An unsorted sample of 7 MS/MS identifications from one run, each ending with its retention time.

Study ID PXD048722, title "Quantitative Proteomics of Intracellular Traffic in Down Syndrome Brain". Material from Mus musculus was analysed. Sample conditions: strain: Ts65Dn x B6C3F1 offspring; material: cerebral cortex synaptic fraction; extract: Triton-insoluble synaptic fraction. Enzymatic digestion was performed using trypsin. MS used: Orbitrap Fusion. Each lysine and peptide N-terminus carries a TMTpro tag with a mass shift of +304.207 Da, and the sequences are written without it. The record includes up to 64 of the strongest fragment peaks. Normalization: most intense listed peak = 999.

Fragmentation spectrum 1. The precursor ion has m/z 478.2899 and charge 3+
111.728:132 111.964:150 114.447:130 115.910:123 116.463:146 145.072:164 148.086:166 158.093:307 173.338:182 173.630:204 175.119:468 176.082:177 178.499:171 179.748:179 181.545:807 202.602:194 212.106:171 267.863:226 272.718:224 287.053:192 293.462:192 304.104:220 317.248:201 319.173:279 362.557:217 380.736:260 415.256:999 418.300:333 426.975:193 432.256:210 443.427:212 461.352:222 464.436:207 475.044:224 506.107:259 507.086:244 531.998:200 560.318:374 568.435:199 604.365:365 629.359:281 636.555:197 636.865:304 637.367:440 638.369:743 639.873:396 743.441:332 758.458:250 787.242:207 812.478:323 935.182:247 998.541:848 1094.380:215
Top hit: LADRIQLSGR, 99%
Peak annotations:
158.093	y1-17
175.119	y1
319.173	y3
380.736	b4^2+
415.256	y7^2+
418.300	b1
432.256	y4
560.318	y5
604.365	b3
743.441	b4-17
812.478	y7-17
998.541	y9-17
RT (min): 88.0

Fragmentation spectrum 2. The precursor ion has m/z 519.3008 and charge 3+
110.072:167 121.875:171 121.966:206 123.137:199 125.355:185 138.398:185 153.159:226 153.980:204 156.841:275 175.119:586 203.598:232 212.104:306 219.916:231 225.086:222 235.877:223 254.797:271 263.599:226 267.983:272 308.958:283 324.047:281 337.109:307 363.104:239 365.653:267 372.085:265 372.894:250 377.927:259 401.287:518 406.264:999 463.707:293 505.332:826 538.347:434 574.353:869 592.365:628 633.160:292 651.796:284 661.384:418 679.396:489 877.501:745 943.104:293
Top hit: TVSSPNQHLLR, 99%
Peak annotations:
110.072	imm(H)
175.119	y1
212.104	int PN
401.287	y3
406.264	b1
505.332	b2
538.347	y4
574.353	b3-18
592.365	b3
661.384	b4-18
679.396	b4
877.501	y7
RT (min): 58.7

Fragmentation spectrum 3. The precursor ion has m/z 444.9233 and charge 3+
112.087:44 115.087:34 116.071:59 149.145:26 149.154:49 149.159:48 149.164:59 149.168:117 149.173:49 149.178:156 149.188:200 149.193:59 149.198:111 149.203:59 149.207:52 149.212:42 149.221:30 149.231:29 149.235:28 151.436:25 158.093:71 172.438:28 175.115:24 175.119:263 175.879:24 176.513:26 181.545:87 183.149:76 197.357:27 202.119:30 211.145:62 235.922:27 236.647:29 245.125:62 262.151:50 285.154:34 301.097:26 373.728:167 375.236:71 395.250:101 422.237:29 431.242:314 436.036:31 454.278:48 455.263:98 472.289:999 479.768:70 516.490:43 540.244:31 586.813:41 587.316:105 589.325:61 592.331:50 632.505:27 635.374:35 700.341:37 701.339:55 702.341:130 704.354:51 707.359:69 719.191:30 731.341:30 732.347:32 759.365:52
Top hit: RLGDDPLSR, 99%
Peak annotations:
112.087	imm(R-17)
158.093	y1-17
175.119	y1
183.149	int PL-28
211.145	int PL
236.647	y4^2+
245.125	y2-17
262.151	y2
285.154	y5-18^2+
373.728	b4^2+
375.236	y3
422.237	b5-18^2+
431.242	b5^2+
454.278	y4-18
455.263	y4-17
472.289	y4
479.768	b6^2+
587.316	y5
702.341	y6
759.365	y7
RT (min): 64.5

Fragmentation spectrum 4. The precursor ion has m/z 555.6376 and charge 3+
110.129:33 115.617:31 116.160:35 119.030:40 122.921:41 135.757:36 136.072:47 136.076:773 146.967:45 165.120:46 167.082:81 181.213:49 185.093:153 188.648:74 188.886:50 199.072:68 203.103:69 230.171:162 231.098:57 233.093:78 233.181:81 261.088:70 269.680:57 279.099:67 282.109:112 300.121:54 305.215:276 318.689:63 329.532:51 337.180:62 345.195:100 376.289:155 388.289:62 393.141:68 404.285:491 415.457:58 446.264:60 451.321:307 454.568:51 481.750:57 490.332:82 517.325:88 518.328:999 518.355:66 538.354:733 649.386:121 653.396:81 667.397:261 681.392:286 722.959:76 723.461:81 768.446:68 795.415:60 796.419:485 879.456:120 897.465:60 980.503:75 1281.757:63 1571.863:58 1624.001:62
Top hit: VNYDTTESK, 99%
Peak annotations:
136.076	imm(Y)
185.093	int TT-18
203.103	int TT
231.098	int TE
269.680	y2^2+
279.099	int YD
305.215	intact tag
376.289	a1
393.141	int NYD
404.285	b1
451.321	y1
490.332	a2
518.328	b2
538.354	y2
649.386	y3-18
653.396	a3
667.397	y3
681.392	b3
768.446	y4
796.419	b4
879.456	b5-18
897.465	b5
980.503	b6-18
RT (min): 71.3

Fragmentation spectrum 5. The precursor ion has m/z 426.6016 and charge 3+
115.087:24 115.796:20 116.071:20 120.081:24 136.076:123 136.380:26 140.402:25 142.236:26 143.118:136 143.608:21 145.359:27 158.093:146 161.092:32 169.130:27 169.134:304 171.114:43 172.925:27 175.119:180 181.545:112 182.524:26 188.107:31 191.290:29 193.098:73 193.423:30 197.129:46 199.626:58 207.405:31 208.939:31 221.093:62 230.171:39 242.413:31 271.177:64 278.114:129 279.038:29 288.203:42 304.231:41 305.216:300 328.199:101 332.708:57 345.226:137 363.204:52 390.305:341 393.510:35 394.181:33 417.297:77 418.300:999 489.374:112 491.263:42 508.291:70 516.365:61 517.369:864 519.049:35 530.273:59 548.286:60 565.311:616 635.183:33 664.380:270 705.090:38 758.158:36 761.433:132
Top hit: LVPVGYGIR, 99%
Peak annotations:
136.076	imm(Y)
143.118	int GI-28
158.093	y1-17
169.134	int VP-28
171.114	int GI
175.119	y1
193.098	int GY-28
197.129	int VP
221.093	int GY
271.177	y2-17
278.114	int GYG
288.203	y2
305.216	intact tag
328.199	y3-17
345.226	y3
390.305	a1
418.300	b1
489.374	a2
491.263	y4-17
508.291	y4
517.369	b2
548.286	y5-17
565.311	y5
664.380	y6
761.433	y7
RT (min): 139.2

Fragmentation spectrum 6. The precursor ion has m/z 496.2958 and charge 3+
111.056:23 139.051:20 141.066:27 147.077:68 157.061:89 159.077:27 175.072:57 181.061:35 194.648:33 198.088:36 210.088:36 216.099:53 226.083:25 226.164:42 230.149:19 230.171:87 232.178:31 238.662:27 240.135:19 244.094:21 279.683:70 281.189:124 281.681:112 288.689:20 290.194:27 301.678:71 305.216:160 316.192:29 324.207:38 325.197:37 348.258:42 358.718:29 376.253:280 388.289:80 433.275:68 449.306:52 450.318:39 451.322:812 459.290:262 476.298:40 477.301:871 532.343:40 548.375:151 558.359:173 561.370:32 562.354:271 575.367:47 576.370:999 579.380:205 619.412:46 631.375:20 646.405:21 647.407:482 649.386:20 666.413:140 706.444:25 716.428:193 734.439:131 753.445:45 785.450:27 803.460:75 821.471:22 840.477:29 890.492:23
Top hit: ATVASSSQK, 99%
Peak annotations:
141.066	int AS-18
147.077	int SS-28
157.061	int SS-18
159.077	int AS
175.072	int SS
198.088	int SQ-18
216.099	int SQ
226.164	y1^2+
281.681	y2-17^2+
290.194	y2^2+
305.216	intact tag
325.197	y3-17^2+
348.258	a1
376.253	b1
449.306	a2
451.322	y1
459.290	b2-18
477.301	b2
548.375	a3
558.359	b3-18
561.370	y2-18
562.354	y2-17
576.370	b3
579.380	y2
619.412	a4
647.407	b4
649.386	y3-17
666.413	y3
706.444	a5
716.428	b5-18
734.439	b5
753.445	y4
803.460	b6-18
821.471	b6
840.477	y5
890.492	b7-18
RT (min): 45.9

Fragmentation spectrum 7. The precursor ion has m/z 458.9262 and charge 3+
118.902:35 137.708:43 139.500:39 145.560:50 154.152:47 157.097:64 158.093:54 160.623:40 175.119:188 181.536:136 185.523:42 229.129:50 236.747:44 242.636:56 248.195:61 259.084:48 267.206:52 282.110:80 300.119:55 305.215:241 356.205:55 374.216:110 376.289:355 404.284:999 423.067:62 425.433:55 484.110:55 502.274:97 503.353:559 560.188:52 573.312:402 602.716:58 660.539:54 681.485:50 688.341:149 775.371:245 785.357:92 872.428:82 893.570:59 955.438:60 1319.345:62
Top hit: VVPSDAQQAR, 99%
Peak annotations:
158.093	y1-17
175.119	y1
229.129	y2-17
282.110	int PSD-18
300.119	int PSD
305.215	intact tag
356.205	y3-18
374.216	y3
376.289	a1
404.284	b1
502.274	y4
503.353	b2
573.312	y5
688.341	y6
775.371	y7
872.428	y8
RT (min): 54.3